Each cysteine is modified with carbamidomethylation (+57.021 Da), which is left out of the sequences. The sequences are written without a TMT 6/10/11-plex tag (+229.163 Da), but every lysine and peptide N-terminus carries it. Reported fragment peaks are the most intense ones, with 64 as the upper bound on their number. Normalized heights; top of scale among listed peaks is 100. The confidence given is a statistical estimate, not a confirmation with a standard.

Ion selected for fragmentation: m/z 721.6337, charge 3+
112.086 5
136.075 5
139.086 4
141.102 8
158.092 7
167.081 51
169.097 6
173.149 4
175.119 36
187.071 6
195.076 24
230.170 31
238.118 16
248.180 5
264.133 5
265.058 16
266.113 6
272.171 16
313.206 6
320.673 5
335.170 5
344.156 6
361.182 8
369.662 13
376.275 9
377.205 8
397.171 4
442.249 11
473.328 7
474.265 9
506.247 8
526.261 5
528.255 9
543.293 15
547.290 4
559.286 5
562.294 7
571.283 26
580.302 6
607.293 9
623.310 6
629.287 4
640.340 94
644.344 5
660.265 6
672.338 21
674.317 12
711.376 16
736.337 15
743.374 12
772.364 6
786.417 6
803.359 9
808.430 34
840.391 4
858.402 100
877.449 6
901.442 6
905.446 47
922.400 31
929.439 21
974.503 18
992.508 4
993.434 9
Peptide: M(ox)ETEADAPS(ph)PAPS(ph)LGER
Match probability: 99%
Modifications: oxidation on M1, phosphorylation on S9 and phosphorylation on S13 | Theoretical neutral mass: 2161.8843 Da | Mass error: -2.3 ppm | Backbone bonds with an ion: 10 of 16 | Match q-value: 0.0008 | Organism: Homo sapiens | Precursor neutral mass: 2161.879 Da
Ions assigned:
* 112.09 = imm(R-NH3)
* 158.09 = y1-NH3
* 175.12 = y1
* 230.17 = intact tag
* 320.67 = y6-H3PO4 2+
* 344.16 = y3-NH3
* 361.18 = y3
* 369.66 = y6 2+
* 377.21 = b1
* 442.25 = b2-CH4SO
* 474.27 = y4
* 506.25 = b2
* 543.29 = y5-H3PO4
* 607.29 = b3
* 640.34 = y6-H3PO4
* 672.34 = b4-CH4SO
* 711.38 = y7-H3PO4
* 736.34 = b4
* 743.37 = b5-CH4SO
* 808.43 = y8-H3PO4
* 858.40 = b6-CH4SO
* 922.40 = b6
* 929.44 = b7-CH4SO
* 993.43 = b7

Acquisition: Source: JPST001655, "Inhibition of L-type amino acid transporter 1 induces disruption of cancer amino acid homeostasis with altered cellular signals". Derived from Homo sapiens. Tryptic phosphopeptides enriched by Fe(III)-IMAC, TMT 10-plex labeled, mixed, high pH C18 fractionated; nano LC-MS/MS on Q Exactive, MS2-based TMT quantitation. The sample: material: biliary tract cancer cells; strain: KKU-100; time: 15 min; extract: Fe(III)-IMAC phosphopeptide enrichment. The protein sample was treated with trypsin for digestion. The instrument used was Q Exactive.